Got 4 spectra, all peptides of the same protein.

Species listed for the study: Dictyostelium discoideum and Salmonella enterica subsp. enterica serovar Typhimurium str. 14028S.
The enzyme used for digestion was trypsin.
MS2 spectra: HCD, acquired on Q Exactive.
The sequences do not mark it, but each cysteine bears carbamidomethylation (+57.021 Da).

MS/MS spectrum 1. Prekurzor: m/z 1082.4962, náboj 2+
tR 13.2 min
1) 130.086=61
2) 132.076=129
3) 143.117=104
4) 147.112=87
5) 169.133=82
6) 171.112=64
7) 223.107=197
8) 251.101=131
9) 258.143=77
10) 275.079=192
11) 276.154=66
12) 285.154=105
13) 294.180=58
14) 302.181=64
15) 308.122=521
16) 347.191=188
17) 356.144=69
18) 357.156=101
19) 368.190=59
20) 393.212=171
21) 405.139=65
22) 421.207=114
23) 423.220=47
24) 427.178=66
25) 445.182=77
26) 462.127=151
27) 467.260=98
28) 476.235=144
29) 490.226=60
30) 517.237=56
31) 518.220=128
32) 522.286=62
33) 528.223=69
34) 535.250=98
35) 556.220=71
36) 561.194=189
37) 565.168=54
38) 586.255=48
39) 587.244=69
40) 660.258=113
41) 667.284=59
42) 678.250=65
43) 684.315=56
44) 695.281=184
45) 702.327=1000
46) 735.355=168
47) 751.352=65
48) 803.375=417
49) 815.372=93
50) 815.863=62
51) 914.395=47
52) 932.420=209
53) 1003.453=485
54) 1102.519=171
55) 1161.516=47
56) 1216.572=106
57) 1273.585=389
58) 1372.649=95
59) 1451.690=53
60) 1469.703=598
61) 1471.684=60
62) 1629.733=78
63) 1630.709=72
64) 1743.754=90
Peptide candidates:
1) SYGINCPVGNVAETPEEAEK - confident, 99%
Fragment assignments: y6 702.327, y14 1469.703, b3 308.122, y9 1003.453, y7 803.375, y12 1273.585, y8 932.420, a2 223.107, NC internal 275.079, y3 347.191, b6 695.281, a4 393.212, y10 1102.519, y14^2 735.355, y4 476.235, b2 251.101, b5-NH3 518.220, b4 421.207, y11 1216.572, GIN internal 285.154, GI-CO internal 143.117, CPV internal 357.156, PVGNV internal 467.260, b5 535.250, y13 1372.649, y15^2 815.372, y1 147.112, y15 1629.733, GINC internal 445.182, y2-H2O 258.143, PEEAE internal 556.220, PEE internal 356.144, y2 276.154, PEEA internal 427.178, b6-NH3 678.250, GI internal 171.112, y1-NH3 130.086, PVGN internal 368.190, a6 667.284, b5-H2O 517.237, y6-H2O 684.315, y14-H2O 1451.690

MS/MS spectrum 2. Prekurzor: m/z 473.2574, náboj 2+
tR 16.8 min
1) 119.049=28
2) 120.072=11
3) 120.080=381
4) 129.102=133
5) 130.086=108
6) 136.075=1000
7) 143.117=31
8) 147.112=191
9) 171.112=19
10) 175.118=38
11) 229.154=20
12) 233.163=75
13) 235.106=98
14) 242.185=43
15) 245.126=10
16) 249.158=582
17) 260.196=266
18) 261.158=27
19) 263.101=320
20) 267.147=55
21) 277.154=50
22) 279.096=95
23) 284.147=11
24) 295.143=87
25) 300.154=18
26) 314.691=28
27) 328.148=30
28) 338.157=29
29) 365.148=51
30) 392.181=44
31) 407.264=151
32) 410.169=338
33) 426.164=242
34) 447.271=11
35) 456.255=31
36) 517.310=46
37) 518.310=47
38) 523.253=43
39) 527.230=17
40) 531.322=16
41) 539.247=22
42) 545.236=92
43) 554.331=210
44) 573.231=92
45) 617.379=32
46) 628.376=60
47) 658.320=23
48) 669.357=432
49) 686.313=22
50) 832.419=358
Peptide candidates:
1) LYDFFIK - confident, 99%
Fragment assignments: Imm-Y 136.075, a2 249.158, y5 669.357, Imm-F 120.080, y6 832.419, DFF internal 410.169, DF internal 263.101, y2 260.196, YDF internal 426.164, y4 554.331, y1 147.112, y3 407.264, y1-H2O 129.102, y1-NH3 130.086, DF-CO internal 235.106, YD internal 279.096, YDFF internal 573.231, FF internal 295.143, FI-CO internal 233.163, FF-CO internal 267.147, b2 277.154, b3 392.181, DFFI internal 523.253, y2-H2O 242.185, FI internal 261.158, a5 658.320, b5 686.313, b4 539.247

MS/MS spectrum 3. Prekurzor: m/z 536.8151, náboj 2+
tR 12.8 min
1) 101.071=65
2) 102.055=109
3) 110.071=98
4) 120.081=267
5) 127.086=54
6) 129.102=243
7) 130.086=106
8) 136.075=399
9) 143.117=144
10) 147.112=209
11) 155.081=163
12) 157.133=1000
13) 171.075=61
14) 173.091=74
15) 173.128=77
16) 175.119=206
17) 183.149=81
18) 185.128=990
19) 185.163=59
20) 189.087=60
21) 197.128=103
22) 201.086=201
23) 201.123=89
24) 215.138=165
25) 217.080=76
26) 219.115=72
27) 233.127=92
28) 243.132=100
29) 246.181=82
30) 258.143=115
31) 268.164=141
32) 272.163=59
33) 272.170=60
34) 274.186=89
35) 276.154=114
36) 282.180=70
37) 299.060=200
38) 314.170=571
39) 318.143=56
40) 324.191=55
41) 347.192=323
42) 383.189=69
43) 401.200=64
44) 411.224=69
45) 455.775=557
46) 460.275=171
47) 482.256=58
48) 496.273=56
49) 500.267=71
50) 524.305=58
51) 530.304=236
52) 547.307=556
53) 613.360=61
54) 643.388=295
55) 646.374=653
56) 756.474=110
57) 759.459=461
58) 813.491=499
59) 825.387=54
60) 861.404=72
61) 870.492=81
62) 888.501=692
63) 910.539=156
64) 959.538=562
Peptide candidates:
1) IAEIVSLAEK - confident, 99%
Fragment assignments: a2 157.133, b2 185.128, y8 888.501, y6 646.374, b3 314.170, y9 959.538, y5 547.307, y7 759.459, y3 347.192, y1-H2O 129.102, y1 147.112, AE internal 201.086, y4 460.275, EI-CO internal 215.138, y2-H2O 258.143, y2 276.154, Imm-E 102.055, y1-NH3 130.086, EI internal 243.132, SL internal 201.123, y8-H2O 870.492, SL-CO internal 173.128, AE-CO internal 173.091, SLAE internal 401.200, b6 613.360

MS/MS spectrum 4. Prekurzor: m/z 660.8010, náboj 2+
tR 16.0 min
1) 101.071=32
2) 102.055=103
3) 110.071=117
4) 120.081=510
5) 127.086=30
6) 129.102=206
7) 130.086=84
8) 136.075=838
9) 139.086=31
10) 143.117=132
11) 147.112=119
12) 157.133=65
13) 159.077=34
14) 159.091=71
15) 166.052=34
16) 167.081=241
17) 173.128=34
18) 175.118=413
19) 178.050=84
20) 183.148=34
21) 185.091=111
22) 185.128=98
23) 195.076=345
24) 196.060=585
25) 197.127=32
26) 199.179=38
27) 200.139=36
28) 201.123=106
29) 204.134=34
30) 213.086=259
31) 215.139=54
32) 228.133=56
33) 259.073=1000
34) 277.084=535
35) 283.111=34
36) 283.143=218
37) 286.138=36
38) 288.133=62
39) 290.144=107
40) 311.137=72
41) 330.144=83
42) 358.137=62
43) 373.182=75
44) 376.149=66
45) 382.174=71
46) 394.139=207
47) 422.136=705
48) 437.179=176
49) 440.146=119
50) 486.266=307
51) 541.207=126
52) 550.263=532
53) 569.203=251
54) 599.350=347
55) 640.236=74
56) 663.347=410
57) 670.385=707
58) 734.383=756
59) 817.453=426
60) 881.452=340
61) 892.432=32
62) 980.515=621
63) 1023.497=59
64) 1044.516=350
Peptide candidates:
1) EM[Oxidation]YFAILM[Oxidation]DR - confident, 99%
Fragment assignments: b2-H2O 259.073, Imm-Y 136.075, y6 734.383, y6-CH4SO 670.385, b3-H2O 422.136, y8-CH4SO 980.515, b2 277.084, y4 550.263, Imm-F 120.081, y7-CH4SO 817.453, y1 175.118, y5 663.347, y8 1044.516, y5-CH4SO 599.350, y7 881.452, y4-CH4SO 486.266, b2-CH4SO 213.086, b4-H2O 569.203, YF-CO internal 283.143, y3 437.179, b3 440.146, y2 290.144, a1 102.055, AI internal 185.128, y3-CH4SO 373.182, b5-H2O 640.236, YF internal 311.137, YFA internal 382.174, b3-CH4SO 376.149, AI-CO internal 157.133

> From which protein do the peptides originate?
Succinate--CoA ligase [ADP-forming] subunit beta, mitochondrial (scsC, Q55AI5, Dictyostelium discoideum).

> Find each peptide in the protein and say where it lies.
SYGINCPVGNVAETPEEAEK (48-67), EMYFAILMDR (148-157), LYDFFIK (225-231), IAEIVSLAEK (425-434).

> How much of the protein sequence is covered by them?
11% coverage, from 47 of 445 residues.